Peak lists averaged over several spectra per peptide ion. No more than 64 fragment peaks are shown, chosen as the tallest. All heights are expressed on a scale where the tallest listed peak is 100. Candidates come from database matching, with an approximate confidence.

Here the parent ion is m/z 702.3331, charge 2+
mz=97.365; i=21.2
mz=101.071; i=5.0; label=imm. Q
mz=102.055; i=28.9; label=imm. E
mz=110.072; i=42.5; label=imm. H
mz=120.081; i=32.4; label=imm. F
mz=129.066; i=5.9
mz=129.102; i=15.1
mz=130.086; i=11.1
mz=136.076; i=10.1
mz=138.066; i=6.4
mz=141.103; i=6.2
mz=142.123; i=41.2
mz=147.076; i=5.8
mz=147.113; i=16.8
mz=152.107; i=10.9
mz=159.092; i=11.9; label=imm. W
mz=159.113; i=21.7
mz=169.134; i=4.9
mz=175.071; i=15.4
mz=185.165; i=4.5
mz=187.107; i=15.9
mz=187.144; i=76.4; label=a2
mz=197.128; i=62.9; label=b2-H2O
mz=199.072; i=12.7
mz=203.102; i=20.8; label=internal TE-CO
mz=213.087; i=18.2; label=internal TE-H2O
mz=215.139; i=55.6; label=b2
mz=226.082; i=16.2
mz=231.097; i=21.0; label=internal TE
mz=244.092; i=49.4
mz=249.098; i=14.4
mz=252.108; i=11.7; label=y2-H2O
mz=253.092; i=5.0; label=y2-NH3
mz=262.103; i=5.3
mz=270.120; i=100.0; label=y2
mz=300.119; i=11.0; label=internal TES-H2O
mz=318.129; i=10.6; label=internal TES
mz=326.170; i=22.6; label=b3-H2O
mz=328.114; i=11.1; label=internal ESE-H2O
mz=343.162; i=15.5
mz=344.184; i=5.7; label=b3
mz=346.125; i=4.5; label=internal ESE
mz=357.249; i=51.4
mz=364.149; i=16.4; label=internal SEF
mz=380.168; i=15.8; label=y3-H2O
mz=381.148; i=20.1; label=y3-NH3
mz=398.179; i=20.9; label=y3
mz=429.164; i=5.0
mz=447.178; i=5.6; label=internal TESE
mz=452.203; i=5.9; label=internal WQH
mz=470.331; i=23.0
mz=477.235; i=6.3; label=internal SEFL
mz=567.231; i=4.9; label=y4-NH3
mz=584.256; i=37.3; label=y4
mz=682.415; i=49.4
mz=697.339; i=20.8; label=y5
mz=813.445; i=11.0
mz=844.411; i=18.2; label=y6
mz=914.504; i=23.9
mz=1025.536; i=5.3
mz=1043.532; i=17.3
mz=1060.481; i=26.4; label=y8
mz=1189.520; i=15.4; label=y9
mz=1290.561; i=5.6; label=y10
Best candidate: ITESEFLWQHN
Probability correct: 99%
Other contenders: nothing close
Modified residues: none | Calculated monoisotopic mass: 1402.6517 Da | Intensity explained: 60% | Bonds covered: 8 of 10 | Source protein: Transaldolase B (talB, P0A870) | Position in protein: 276-286 | Organism: Escherichia coli

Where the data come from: Species sampled: Escherichia coli. Fragmentation: HCD.